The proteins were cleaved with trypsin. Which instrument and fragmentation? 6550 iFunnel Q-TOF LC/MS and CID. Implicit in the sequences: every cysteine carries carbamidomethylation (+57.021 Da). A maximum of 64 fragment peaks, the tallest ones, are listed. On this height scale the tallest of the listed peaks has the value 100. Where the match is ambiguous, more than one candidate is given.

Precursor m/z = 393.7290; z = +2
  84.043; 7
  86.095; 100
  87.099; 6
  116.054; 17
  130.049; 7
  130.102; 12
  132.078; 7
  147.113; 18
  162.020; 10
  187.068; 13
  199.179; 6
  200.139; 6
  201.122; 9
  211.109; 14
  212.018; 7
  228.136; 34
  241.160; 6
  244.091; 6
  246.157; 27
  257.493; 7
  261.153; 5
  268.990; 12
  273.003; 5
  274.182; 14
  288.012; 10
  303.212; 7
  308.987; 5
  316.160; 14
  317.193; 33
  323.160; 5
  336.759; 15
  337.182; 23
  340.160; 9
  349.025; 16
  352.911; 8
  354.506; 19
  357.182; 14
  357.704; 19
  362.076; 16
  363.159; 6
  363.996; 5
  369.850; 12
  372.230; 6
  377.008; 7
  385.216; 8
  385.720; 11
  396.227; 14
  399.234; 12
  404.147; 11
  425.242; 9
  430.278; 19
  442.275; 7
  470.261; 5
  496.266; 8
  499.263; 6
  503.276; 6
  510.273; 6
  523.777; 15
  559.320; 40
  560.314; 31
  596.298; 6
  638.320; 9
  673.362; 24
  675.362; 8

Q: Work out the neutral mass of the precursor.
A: A neutral mass of 785.443 Da follows from (m/z − 1.00728) × 2.

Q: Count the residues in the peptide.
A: The peptide has 7 residues.

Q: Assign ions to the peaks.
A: 246.157 (y2) | 317.193 (y3) | 430.278 (y4) | 559.320 (y5) | 673.362 (y6) | 337.182 (y6^2) | 228.136 (b2) | 357.182 (b3) | 470.261 (b4) | 211.109 (b2-NH3) | 200.139 (a2) | 385.216 (precursor-NH3^2) | 244.091 (internal-NE) | 84.043 (Imm-E-H2O) | 86.095 (Imm-L/I) | 87.099 (Imm-L/I M+1)

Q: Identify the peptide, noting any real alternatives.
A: LNEIAAR - 95%